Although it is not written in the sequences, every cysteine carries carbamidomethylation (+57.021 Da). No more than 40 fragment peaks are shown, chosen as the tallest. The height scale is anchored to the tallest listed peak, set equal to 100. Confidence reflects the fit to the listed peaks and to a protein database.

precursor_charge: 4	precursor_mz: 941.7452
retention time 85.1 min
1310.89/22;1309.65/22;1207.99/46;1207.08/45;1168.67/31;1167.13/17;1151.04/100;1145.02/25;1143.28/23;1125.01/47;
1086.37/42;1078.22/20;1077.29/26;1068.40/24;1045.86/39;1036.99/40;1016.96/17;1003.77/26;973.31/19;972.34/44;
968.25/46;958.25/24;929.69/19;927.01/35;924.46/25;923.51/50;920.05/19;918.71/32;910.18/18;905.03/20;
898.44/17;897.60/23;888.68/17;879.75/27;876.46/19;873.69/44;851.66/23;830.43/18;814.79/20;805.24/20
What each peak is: [(873.69, "y8"), (1045.86, "y10"), (1145.02, "y11"), (897.60, "b9"), (918.71, "b18^2+"), (968.25, "b19^2+"), (1003.77, "b20^2+"), (1068.40, "b21^2+"), (1125.01, "b22^2+"), (879.75, "b9-18 or y16^2+"), (898.44, "b9 isotope")]
Sequence: LN[+0.9840]GGAMRVPTPNVSLVDLVAELNQEVTAEEVNAALK via the M+1 peak, toss-up, 50%; alternatively LNGGAMRVPTPN[+0.9840]VSLVDLVAELNQEVTAEEVNAALK via the M+1 peak, long shot, 10%; alternatively LN[+0.9840]GGAMRVPTPN[+0.9840]VSLVDLVAELNQEVTAEEVNAALK, long shot, 10%
The 1 Da shift has two readings: isotope or deamidation.
Measured neutral mass: 3762.952 Da (M+1 peak)

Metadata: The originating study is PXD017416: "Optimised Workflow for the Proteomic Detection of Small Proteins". Sample species: Bacillus subtilis subsp. subtilis str. 168. Sample details: strain: 168 trp+; material: cells (intracellular proteins); extract: Lys-C digest; method: LTQ Orbitrap Elite, CID. These are CID spectra. Low-resolution MS/MS; allow 0.5 m/z on fragment masses.